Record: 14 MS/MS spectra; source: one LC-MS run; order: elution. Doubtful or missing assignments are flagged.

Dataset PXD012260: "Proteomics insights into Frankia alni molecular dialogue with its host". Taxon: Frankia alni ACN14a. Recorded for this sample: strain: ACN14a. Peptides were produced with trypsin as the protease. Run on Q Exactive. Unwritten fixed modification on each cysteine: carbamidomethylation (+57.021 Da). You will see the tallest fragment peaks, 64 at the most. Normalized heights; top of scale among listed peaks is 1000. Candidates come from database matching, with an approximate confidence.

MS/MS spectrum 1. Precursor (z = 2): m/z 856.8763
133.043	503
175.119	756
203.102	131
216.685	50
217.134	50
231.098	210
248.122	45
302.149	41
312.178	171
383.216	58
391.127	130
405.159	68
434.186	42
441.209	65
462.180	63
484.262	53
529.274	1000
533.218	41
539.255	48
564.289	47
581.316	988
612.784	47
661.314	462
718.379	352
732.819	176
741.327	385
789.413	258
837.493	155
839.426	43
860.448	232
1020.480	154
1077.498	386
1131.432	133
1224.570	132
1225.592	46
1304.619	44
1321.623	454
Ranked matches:
1) TECPFGCAAHPTAHR via the M+1 peak - secure, 99%
Calculated monoisotopic mass: 1710.7355 Da
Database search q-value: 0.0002
Precursor neutral mass: 1711.738 Da (M+1 peak)
Order not fixed by the main ion series: T1-E2
Interpreted peaks:
175.119 → y1
312.178 → y2
383.216 → y3
484.262 → y4
581.316 → y5
718.379 → y6
789.413 → y7
860.448 → y8
1020.480 → y9
1077.498 → y10
539.255 → y10 2+
1224.570 → y11
612.784 → y11 2+
1321.623 → y12
661.314 → y12 2+
741.327 → y13 2+
231.098 → b2
391.127 → b3
1131.432 → b10
564.289 → y5-NH3
732.819 → y13-NH3 2+
203.102 → a2
302.149 → internal PFG
405.159 → internal CPF
462.180 → internal CPFG
533.218 → internal PFGCA
133.043 → Imm-C(cam)

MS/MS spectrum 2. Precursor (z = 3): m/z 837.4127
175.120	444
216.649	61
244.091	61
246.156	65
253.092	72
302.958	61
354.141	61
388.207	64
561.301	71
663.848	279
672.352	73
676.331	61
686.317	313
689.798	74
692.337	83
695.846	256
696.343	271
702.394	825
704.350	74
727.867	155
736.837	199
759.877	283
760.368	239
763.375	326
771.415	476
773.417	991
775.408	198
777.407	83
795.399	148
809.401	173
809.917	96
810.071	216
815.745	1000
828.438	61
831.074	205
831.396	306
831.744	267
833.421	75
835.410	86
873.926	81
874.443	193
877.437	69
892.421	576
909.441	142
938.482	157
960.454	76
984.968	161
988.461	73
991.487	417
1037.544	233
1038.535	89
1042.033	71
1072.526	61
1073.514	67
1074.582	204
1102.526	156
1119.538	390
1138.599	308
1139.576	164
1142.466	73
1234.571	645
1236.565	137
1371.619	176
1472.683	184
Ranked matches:
1) RLGTTM[Oxidation]VYVTHDQVEAMTLGDR via the M+1 peak - secure, 99%
Calculated monoisotopic mass: 2508.2101 Da
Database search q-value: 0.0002
Precursor neutral mass: 2509.216 Da (M+1 peak)
Order not fixed by the main ion series: R1-M6, T18-D21
Interpreted peaks:
175.120 → y1
561.301 → y5
692.337 → y6
763.375 → y7
892.421 → y8
991.487 → y9
1119.538 → y10
1234.571 → y11
1371.619 → y12
686.317 → y12 2+
1472.683 → y13
736.837 → y13 2+
676.331 → b6
775.408 → b7
388.207 → b7 2+
938.482 → b8
1037.544 → b9
1138.599 → b10
695.846 → b12 2+
759.877 → b13 2+
809.401 → b14 2+
873.926 → b15 2+
909.441 → b16 2+
1102.526 → y10-NH3
1073.514 → b19-NH3 2+
815.745 → precursor-CH4SO 3+
831.074 → precursor-H2O 3+
831.396 → precursor-NH3 3+
244.091 → internal DQ
253.092 → internal HD
354.141 → internal THD
696.343 → b12 2+ 13C

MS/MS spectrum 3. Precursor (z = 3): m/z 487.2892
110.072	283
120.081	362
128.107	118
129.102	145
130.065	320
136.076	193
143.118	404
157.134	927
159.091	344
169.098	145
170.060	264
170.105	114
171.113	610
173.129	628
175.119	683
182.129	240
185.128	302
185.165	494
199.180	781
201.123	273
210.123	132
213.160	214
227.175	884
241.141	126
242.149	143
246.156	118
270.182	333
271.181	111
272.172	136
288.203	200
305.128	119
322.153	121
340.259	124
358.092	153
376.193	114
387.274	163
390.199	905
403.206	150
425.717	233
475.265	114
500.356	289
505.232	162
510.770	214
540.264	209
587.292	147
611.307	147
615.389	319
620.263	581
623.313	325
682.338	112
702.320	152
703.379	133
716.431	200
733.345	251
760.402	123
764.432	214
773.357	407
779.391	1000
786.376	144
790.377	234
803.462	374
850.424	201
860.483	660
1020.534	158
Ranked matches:
1) ILIVGLAPAAHGGNR via the M+1 peak - secure, 99%
Calculated monoisotopic mass: 1457.8467 Da
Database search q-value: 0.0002
Precursor neutral mass: 1458.846 Da (M+1 peak)
Order not fixed by the main ion series: G5-L6, G12-N14
Interpreted peaks:
175.119 → y1
403.206 → y4
540.264 → y5
611.307 → y6
682.338 → y7
779.391 → y8
390.199 → y8 2+
850.424 → y9
425.717 → y9 2+
1020.534 → y11
510.770 → y11 2+
227.175 → b2
340.259 → b3
199.180 → a2
242.149 → internal GLA
270.182 → internal IVG
110.072 → Imm-H

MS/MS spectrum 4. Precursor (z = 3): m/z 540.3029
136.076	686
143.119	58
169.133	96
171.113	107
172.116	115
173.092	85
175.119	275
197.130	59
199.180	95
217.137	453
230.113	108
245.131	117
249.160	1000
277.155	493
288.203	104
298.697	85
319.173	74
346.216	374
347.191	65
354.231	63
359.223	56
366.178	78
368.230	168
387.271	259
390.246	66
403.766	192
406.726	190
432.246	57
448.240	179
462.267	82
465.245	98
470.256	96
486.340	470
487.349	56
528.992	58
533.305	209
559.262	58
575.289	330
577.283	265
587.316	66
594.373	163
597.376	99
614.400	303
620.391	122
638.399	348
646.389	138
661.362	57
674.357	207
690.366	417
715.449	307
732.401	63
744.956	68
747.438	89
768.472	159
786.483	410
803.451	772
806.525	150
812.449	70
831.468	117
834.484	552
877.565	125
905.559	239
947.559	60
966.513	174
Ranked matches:
1) LDHVPVVAIVGQTNR via the M+1 peak - favoured, 70%
Precursor neutral mass: 1617.887 Da (M+1 peak)
Interpreted peaks:
175.119 → y1
575.289 → y5
674.357 → y6
366.178 → b3
465.245 → b4
661.362 → b6
831.468 → b8

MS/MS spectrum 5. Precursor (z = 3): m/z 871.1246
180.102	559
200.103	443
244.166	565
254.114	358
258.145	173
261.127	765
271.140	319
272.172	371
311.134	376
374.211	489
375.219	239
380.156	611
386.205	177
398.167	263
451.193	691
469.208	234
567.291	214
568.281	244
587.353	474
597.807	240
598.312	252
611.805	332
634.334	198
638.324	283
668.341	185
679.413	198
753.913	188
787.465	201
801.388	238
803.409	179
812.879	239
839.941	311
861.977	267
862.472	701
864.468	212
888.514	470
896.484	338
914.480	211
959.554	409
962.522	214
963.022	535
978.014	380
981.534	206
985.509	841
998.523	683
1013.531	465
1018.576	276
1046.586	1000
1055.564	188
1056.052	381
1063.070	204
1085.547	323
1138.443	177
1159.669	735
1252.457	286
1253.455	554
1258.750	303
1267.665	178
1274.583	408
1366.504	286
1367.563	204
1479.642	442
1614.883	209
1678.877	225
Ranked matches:
1) QAAGSAVAYLGDTM[Oxidation]VLSATTVSKQPK via the M+1 peak - secure, 99%
Calculated monoisotopic mass: 2609.3371 Da
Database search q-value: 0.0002
Precursor neutral mass: 2610.352 Da (M+1 peak)
Order not fixed by the main ion series: Q1-A2, G4-A6, G11-D12, T13-M14, T20-V21, S22-Q24, P25-K26
Interpreted peaks:
244.166 → y2
587.353 → y5
787.465 → y7
888.514 → y8
959.554 → y9
1046.586 → y10
1159.669 → y11
1258.750 → y12
753.913 → y14 2+
1678.877 → y16
839.941 → y16 2+
896.484 → y17 2+
978.014 → y18 2+
1013.531 → y19 2+
1063.070 → y20 2+
200.103 → b2
271.140 → b3
1614.883 → y16-CH4SO
981.534 → y19-CH4SO 2+
254.114 → b3-NH3
311.134 → b4-NH3
398.167 → b5-NH3
469.208 → b6-NH3
567.291 → b7-H2O
638.324 → b8-H2O
801.388 → b9-H2O
914.480 → b10-H2O
258.145 → internal SAV

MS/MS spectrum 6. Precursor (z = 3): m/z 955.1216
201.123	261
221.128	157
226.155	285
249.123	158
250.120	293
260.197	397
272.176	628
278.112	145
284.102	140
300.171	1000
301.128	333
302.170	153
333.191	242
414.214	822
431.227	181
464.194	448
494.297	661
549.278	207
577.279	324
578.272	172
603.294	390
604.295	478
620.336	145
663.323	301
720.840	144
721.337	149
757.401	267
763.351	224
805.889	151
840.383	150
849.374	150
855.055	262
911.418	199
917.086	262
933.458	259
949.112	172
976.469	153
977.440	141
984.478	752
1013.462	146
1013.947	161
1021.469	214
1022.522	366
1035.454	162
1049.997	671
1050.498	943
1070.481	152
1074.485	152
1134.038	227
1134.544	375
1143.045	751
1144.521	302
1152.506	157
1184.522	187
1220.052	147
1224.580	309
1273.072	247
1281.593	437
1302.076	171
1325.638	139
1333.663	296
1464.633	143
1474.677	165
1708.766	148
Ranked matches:
1) IWNYWMGGKDNYPVDREAGDAYIK via the M+2 peak - probable, 90%
Calculated monoisotopic mass: 2860.3279 Da
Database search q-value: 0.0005
Precursor neutral mass: 2862.343 Da (M+2 peak)
Order not fixed by the main ion series: I1-W2, G7-D10, N11-Y12, P13-D15, R16-D20, I23-K24
Interpreted peaks:
260.197 → y2
494.297 → y4
1022.522 → y9
1333.663 → y12
805.889 → y14 2+
984.478 → y18 2+
1049.997 → y19 2+
1143.045 → y20 2+
1224.580 → y21 2+
1281.593 → y22 2+
300.171 → b2
414.214 → b3
577.279 → b4
763.351 → b5
1184.522 → b20 2+
1220.052 → b21 2+
1708.766 → y15-NH3
1134.038 → y20-H2O 2+
1134.544 → y20-NH3 2+
1273.072 → y22-NH3 2+
911.418 → b15-H2O 2+
272.176 → a2
549.278 → a4
250.120 → internal NY-CO
278.112 → internal NY
301.128 → internal WN
464.194 → internal WNY
1050.498 → y19 2+ 13C

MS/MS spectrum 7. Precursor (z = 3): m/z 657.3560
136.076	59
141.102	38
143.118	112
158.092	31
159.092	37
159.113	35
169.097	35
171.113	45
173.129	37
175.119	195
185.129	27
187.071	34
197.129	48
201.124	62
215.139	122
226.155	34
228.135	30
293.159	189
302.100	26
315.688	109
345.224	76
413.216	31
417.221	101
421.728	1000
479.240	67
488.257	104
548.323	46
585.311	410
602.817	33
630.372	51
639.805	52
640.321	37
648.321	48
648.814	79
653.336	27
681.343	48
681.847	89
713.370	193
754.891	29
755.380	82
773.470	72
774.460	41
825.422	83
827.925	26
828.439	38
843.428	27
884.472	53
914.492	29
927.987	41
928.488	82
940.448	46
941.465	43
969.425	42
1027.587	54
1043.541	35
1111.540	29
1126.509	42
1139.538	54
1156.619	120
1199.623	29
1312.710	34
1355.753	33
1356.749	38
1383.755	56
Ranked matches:
1) ISLTLRLDDEVGAPAGGAGR via the M+2 peak - secure, 99%
Calculated monoisotopic mass: 1967.0436 Da
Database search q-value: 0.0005
Precursor neutral mass: 1969.046 Da (M+2 peak)
Order not fixed by the main ion series: T4-D9, G16-G19
Interpreted peaks:
175.119 → y1
417.221 → y5
488.257 → y6
585.311 → y7
293.159 → y7 2+
713.370 → y9
827.925 → y17 2+
884.472 → y18 2+
927.987 → y19 2+
201.124 → b2
1027.587 → b9
1156.619 → b10
1312.710 → b12
1383.755 → b13
158.092 → y1-NH3
173.129 → a2
1355.753 → a13
228.135 → internal VGA
928.488 → y19 2+ 13C
1356.749 → a13 13C

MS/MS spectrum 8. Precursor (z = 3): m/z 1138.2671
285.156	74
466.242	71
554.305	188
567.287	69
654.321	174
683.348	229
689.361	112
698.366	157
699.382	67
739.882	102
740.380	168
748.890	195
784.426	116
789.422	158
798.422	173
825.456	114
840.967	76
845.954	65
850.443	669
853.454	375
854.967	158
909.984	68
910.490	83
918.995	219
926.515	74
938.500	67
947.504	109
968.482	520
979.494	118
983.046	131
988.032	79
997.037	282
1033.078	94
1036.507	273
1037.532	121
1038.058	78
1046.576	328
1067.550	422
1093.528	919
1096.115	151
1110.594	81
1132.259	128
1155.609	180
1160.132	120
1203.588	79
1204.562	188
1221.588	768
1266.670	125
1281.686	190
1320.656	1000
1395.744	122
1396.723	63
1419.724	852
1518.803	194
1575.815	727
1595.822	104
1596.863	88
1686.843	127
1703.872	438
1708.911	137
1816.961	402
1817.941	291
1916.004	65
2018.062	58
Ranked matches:
1) RGGPSVEGIDVAKETVIQGVVVQGGEPVSTGYAR via the M+1 peak - secure, 99%
Calculated monoisotopic mass: 3410.7794 Da
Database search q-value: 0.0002
Precursor neutral mass: 3411.779 Da (M+1 peak)
Order not fixed by the main ion series: R1-V6, G8-I9, A12-E14, P27-V28, G31-R34
Interpreted peaks:
466.242 → y4
567.287 → y5
654.321 → y6
850.443 → y8
979.494 → y9
1036.507 → y10
1093.528 → y11
1221.588 → y12
1320.656 → y13
1419.724 → y14
1518.803 → y15
1575.815 → y16
1703.872 → y17
1816.961 → y18
554.305 → b6
683.348 → b7
853.454 → b9
968.482 → b10
1067.550 → b11
698.366 → b14 2+
748.890 → b15 2+
798.422 → b16 2+
1708.911 → b17
854.967 → b17 2+
918.995 → b18 2+
947.504 → b19 2+
997.037 → b20 2+
1046.576 → b21 2+
1096.115 → b22 2+
1160.132 → b23 2+
1281.686 → b26 2+
1203.588 → y12-H2O
1204.562 → y12-NH3
1686.843 → y17-NH3
689.361 → b14-H2O 2+
739.882 → b15-H2O 2+
789.422 → b16-H2O 2+
845.954 → b17-H2O 2+
909.984 → b18-H2O 2+
910.490 → b18-NH3 2+
938.500 → b19-H2O 2+
988.032 → b20-H2O 2+
1038.058 → b21-NH3 2+
825.456 → a9
1132.259 → precursor-NH3 3+
285.156 → internal QGV
740.380 → b15-H2O 2+ 13C

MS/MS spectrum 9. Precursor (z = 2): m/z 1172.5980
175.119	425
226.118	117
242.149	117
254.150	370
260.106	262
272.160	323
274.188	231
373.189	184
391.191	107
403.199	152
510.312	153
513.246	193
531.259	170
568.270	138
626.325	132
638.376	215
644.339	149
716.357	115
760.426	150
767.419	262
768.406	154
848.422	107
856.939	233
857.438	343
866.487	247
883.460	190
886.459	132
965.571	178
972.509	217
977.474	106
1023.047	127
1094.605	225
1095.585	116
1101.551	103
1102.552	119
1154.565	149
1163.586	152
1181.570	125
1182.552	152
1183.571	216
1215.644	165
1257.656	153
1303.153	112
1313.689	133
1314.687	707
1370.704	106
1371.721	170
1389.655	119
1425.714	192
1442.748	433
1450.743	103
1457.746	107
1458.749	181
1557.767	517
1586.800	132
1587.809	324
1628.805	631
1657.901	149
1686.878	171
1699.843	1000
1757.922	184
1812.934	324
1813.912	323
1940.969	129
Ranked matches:
1) ASIMQIAADQGYEVVEQHVVR via the M+1 peak - secure, 99%
Calculated monoisotopic mass: 2342.1689 Da
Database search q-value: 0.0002
Precursor neutral mass: 2343.181 Da (M+1 peak)
Order not fixed by the main ion series: A1-I3, H18-V19
Interpreted peaks:
175.119 → y1
274.188 → y2
510.312 → y4
638.376 → y5
767.419 → y6
866.487 → y7
965.571 → y8
1094.605 → y9
1257.656 → y10
1314.687 → y11
1442.748 → y12
1557.767 → y13
1628.805 → y14
1699.843 → y15
1812.934 → y16
1940.969 → y17
272.160 → b3
403.199 → b4
531.259 → b5
644.339 → b6
1425.714 → y12-NH3
254.150 → b3-H2O
513.246 → b5-H2O
626.325 → b6-H2O
768.406 → b8-H2O
977.474 → b18-NH3 2+
1163.586 → precursor-NH3 2+
242.149 → internal QI
260.106 → internal MQ
373.189 → internal IMQ

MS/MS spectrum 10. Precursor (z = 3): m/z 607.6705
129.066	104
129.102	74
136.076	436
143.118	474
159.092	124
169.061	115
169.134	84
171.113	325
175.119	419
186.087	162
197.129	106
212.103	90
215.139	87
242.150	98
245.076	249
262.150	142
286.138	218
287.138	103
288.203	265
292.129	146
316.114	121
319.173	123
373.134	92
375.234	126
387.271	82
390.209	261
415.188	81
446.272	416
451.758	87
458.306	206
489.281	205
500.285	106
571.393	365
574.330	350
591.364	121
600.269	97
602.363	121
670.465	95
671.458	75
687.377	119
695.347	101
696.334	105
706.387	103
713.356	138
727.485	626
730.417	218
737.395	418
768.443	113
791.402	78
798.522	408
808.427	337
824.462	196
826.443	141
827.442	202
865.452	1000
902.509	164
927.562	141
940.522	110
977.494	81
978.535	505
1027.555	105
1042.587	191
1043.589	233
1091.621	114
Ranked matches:
1) DKQLYTLDLGALVAGSR via the M+1 peak - secure, 99%
Calculated monoisotopic mass: 1818.9840 Da
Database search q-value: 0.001
Precursor neutral mass: 1819.990 Da (M+1 peak)
Order not fixed by the main ion series: D1-D8, G10-A11
Interpreted peaks:
175.119 → y1
262.150 → y2
319.173 → y3
390.209 → y4
489.281 → y5
602.363 → y6
730.417 → y8
977.494 → b8
940.522 → y10-H2O
136.076 → Imm-Y

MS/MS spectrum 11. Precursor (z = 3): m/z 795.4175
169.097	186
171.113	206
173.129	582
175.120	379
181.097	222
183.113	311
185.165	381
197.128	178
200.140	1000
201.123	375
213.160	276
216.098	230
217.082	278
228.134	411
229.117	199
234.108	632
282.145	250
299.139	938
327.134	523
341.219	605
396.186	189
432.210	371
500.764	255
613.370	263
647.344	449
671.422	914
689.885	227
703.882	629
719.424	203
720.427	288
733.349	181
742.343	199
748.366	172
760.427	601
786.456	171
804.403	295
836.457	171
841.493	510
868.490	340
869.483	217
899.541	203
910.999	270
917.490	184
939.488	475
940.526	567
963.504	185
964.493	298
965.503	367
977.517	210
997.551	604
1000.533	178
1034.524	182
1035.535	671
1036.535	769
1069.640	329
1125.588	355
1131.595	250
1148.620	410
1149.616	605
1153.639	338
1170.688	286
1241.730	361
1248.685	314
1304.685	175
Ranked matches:
1) YYIGGLLHHAPALLAFTNPTTN - probable, 90%
Calculated monoisotopic mass: 2383.2325 Da
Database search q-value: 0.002
Precursor neutral mass: 2383.231 Da
Order not fixed by the main ion series: I3-H8, H9-A10, P11-A12, A15-F16, T17-N18, P19-T20, T21-N22
Interpreted peaks:
234.108 → y2
432.210 → y4
327.134 → b2
917.490 → b8
1125.588 → b10
647.344 → b12 2+
703.882 → b13 2+
760.427 → b14 2+
869.483 → b16 2+
216.098 → y2-H2O
217.082 → y2-NH3
964.493 → y19-NH3 2+
1036.535 → b9-H2O
910.999 → b17-H2O 2+
299.139 → a2
228.134 → internal IGG
341.219 → internal IGGL
613.370 → internal PALLAF

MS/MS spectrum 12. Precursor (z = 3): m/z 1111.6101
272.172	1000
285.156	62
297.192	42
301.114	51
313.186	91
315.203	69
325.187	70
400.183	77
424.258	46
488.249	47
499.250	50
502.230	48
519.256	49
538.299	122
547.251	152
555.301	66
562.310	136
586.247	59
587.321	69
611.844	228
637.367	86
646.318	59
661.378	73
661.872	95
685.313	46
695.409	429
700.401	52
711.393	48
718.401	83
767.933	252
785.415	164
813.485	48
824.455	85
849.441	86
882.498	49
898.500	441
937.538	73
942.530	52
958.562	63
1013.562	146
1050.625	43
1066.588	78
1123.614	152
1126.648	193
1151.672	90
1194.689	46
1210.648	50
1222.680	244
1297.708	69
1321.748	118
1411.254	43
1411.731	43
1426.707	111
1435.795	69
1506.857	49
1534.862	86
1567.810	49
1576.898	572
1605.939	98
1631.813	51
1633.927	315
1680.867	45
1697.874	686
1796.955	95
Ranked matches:
1) IVAERTDIPAGVVNVVPTSDNAVAELLVTDPR via the M+2 peak - secure, 99%
Calculated monoisotopic mass: 3329.7831 Da
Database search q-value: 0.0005
Precursor neutral mass: 3331.808 Da (M+2 peak)
Order not fixed by the main ion series: I1-D7, P9-A10, P17-D20, N21-V23, T29-D30, P31-R32
Interpreted peaks:
272.172 → y2
488.249 → y4
587.321 → y5
700.401 → y6
813.485 → y7
942.530 → y8
1013.562 → y9
1297.708 → y12
1697.874 → y16
849.441 → y16 2+
1796.955 → y17
785.415 → b7
898.500 → b8
1066.588 → b10
1123.614 → b11
562.310 → b11 2+
1222.680 → b12
611.844 → b12 2+
1321.748 → b13
661.378 → b13 2+
1435.795 → b14
718.401 → b14 2+
1534.862 → b15
767.933 → b15 2+
1633.927 → b16
285.156 → y5-H2O 2+
1194.689 → a12
1506.857 → a15
1605.939 → a16
301.114 → internal DNA
313.186 → internal VVN
325.187 → internal PAGV
400.183 → internal DNAV
424.258 → internal PAGVV
502.230 → internal ERTD
538.299 → internal PAGVVN
586.247 → internal PTSDNA

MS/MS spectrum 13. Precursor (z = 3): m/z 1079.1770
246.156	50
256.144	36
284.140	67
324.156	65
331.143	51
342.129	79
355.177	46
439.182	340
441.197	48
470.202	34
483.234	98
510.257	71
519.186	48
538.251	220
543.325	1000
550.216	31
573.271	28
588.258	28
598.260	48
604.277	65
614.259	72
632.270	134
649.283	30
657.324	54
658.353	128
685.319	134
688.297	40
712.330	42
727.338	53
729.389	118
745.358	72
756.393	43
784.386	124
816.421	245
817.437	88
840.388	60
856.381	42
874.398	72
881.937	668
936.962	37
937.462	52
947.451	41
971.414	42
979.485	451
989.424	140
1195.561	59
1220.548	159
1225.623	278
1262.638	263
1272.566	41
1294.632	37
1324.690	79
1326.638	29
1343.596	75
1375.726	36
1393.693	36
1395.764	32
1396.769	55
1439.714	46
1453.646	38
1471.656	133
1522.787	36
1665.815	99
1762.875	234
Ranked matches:
1) TAECGILEDPWAQPPEDVFVYSADPTVAR via the M+2 peak - secure, 99%
Calculated monoisotopic mass: 3232.5023 Da
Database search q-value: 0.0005
Precursor neutral mass: 3234.509 Da (M+2 peak)
Order not fixed by the main ion series: T1-G5, P10-W11, P15-E16, F19-V20, P25-V27, A28-R29
Interpreted peaks:
246.156 → y2
543.325 → y5
658.353 → y6
729.389 → y7
816.421 → y8
979.485 → y9
1225.623 → y11
1324.690 → y12
1439.714 → y13
1665.815 → y15
1762.875 → y16
881.937 → y16 2+
519.186 → b5
632.270 → b6
745.358 → b7
874.398 → b8
989.424 → b9
1272.566 → b11
1343.596 → b12
1471.656 → b13
936.962 → y17-H2O 2+
614.259 → b6-H2O
727.338 → b7-H2O
856.381 → b8-H2O
971.414 → b9-H2O
1453.646 → b13-H2O
604.277 → a6
256.144 → internal PW-CO
284.140 → internal PW
324.156 → internal PPE
331.143 → internal CGI
342.129 → internal EDP
355.177 → internal PWA
439.182 → internal PPED
441.197 → internal PEDV
470.202 → internal DPWA
483.234 → internal PWAQ
538.251 → internal PPEDV
685.319 → internal PPEDVF
937.462 → y17-H2O 2+ 13C

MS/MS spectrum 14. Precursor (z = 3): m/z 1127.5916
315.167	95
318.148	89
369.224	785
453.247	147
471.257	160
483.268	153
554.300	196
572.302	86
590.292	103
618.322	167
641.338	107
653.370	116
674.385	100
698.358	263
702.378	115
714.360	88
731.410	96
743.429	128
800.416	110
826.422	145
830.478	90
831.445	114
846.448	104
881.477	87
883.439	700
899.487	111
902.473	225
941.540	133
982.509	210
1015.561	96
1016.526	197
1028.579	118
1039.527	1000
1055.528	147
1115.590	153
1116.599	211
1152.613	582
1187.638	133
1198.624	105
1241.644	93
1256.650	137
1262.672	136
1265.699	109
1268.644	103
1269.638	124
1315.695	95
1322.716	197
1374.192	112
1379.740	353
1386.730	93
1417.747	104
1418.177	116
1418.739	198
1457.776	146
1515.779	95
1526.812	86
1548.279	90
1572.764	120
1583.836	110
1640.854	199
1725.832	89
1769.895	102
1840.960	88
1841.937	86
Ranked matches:
1) ATAAGVTVEVLDEVALAEGGFGGIIGVGQGSANPPR via the M+1 peak - secure, 99%
Calculated monoisotopic mass: 3378.7419 Da
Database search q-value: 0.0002
Precursor neutral mass: 3379.753 Da (M+1 peak)
Order not fixed by the main ion series: A1-A4, G5-V6, V8-E9, L11-E13, V14-A17, P34-R36
Interpreted peaks:
369.224 → y3
483.268 → y4
554.300 → y5
641.338 → y6
698.358 → y7
826.422 → y8
883.439 → y9
982.509 → y10
1039.527 → y11
1152.613 → y12
1265.699 → y13
1322.716 → y14
1379.740 → y15
1526.812 → y16
1583.836 → y17
1640.854 → y18
1769.895 → y19
315.167 → b4
471.257 → b6
572.302 → b7
800.416 → b9
899.487 → b10
1256.650 → b13
453.247 → b6-H2O
881.477 → b10-H2O